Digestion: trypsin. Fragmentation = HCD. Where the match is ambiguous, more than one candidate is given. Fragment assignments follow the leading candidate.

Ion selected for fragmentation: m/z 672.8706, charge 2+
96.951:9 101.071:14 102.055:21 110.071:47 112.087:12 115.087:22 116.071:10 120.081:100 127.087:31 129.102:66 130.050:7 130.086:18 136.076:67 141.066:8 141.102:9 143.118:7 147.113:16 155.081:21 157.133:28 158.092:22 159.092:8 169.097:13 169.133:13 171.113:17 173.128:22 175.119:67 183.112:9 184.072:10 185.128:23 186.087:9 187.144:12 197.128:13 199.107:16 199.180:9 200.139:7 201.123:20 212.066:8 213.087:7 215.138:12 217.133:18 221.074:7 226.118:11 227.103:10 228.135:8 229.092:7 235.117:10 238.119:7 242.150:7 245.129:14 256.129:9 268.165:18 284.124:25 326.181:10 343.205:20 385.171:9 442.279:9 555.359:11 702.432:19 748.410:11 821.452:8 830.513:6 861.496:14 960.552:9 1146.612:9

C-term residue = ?
R = arginine.

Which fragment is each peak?
y1 175.119, y7 748.410, y8 861.496, y9 960.552, b2 199.107, b3 256.129, b4 385.171, y1-NH3 158.092, b3-H2O 238.119, a2 171.113, a3 228.135, internal-PGE 284.124, immonium E 102.055, immonium R-NH3 112.087, immonium F 120.081

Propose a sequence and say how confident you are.
TPGEVLANAFGLR (confidence 0.99)

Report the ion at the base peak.
At m/z 120.081: immonium F, corresponding to the immonium ion of phenylalanine.

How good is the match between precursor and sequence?
The computed m/z is 672.8672; the error is therefore +5.1 ppm.

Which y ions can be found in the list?
y1, y7, y8 and y9.